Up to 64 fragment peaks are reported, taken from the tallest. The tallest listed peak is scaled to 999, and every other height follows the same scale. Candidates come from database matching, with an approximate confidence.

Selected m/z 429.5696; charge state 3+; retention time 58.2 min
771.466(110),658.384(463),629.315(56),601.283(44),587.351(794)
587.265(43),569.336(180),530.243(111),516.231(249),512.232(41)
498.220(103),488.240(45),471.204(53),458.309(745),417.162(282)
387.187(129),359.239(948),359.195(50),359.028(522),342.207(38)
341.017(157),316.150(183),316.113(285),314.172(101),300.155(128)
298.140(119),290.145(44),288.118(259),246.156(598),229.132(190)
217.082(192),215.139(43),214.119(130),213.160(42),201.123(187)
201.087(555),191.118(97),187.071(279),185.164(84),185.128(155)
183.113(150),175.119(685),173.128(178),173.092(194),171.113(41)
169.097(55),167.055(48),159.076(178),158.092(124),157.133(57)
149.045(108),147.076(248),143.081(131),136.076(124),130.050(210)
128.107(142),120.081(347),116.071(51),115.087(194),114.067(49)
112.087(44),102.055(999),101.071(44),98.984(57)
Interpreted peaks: 102.055 imm E | 359.239 y(3)+ | 587.351 y(5)+ | 458.309 y(4)+ | 175.119 y(1)+ | 246.156 y(2)+ | 201.087 int AE | 658.384 y(6)+ | 316.113 int DAE | 417.162 int TDAE | 187.071 int DA | 288.118 int TDA | 516.231 b(5)+ | 173.092 int AE-CO | 217.082 int TD | 229.132 y(2)-NH3+ | 201.123 b(2)+ | 316.150 b(3)+ | 569.336 y(5)-H2O+ | 159.076 int DA-CO | 173.128 a(2)+ | 185.128 int IA | 183.113 b(2)-H2O+ | 387.187 b(4)+ | 300.155 int AEV | 158.092 y(1)-NH3+ | 298.140 b(3)-H2O+ | 771.466 y(7)+ | 498.220 b(5)-H2O+ | 314.172 int AEI | 185.164 int VL-CO | 157.133 int IA-CO | 629.315 b(6)+ | 359.195 a(4)+ | 112.087 imm R-NH3 | 213.160 int VL
Proposed peptide: VTDAEIAEVLAR
Chance of being right: 99%
PTMs: none
Molecular formula: C55H95N15O20
Calculated mass: 1285.6878 Da
Error: -0.6 ppm
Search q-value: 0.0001
Organism: Escherichia coli
Order not shown by the fragments: V1-T2

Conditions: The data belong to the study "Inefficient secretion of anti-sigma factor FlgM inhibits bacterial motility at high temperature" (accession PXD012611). Organism of origin: Escherichia coli. Sample details: run type: fraction series; material: cells; pool: peptides of all growth temperatures (37°C and 42°C); extract: high pH reversed-phase peptide fraction. Enzyme used for proteolysis: trypsin. Spectrometer: Q Exactive.